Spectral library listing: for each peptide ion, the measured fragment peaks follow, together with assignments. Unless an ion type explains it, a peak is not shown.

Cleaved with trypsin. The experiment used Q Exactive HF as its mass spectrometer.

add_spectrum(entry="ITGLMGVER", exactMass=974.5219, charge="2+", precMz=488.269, peaks={175.119: (25, "y1+"), 187.144: (26, "a2+"), 197.129: (4, "b2-H2O+"), 215.139: (10, "b2+"), 254.150: (15, "b3-H2O+"), 272.161: (8, "b3+"), 287.135: (4, "y2-NH3+"), 460.252: (27, "y4+"), 591.293: (43, "y5+"), 704.377: (5, "y6+"), 744.372: (3, "y7-NH3+"), 761.398: (100, "y7+"), 844.436: (3, "y8-H2O+"), 862.446: (76, "y8+")})
Confidence in the match: 99%

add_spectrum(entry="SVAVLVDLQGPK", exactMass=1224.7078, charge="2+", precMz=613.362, peaks={143.118: (21, "int(VA-CO)"), 159.113: (100, "a2+"), 171.113: (9, "int(VA)"), 185.165: (9, "int(VL-CO)"), 187.107: (75, "b2+"), 213.159: (8, "int(VL)"), 244.165: (4, "y2+"), 258.144: (82, "b3+"), 301.186: (36, "y3+"), 329.217: (2, "a4+"), 357.212: (11, "b4+"), 412.218: (8, "y4-NH3+"), 429.245: (8, "y4+"), 542.329: (31, "y5+"), 657.355: (42, "y6+"), 756.423: (72, "y7+"), 869.507: (94, "y8+"), 968.576: (24, "y9+"), 1039.613: (52, "y10+")})
Confidence in the match: 99%

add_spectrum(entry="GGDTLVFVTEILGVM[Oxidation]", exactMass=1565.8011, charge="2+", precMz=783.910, peaks={166.053: (100, "y1+"), 187.144: (4, "int(TL-CO)"), 197.128: (9, "int(TL-H2O)"), 201.123: (12, "y2-CH4SO+"), 215.139: (18, "int(TL)"), 231.097: (8, "int(TE)"), 247.144: (4, "int(VF)"), 265.121: (22, "y2+"), 313.114: (14, "b4-H2O+"), 322.143: (16, "y3+"), 331.124: (5, "b4+"), 344.181: (17, "int(TEI)"), 426.198: (9, "b5-H2O+"), 435.227: (25, "y4+"), 444.208: (9, "b5+"), 477.234: (5, "int(FVTE)"), 525.266: (2, "b6-H2O+"), 543.277: (3, "b6+"), 613.354: (2, "y6-CH4SO+"), 690.345: (2, "b7+")})
Confidence in the match: 99%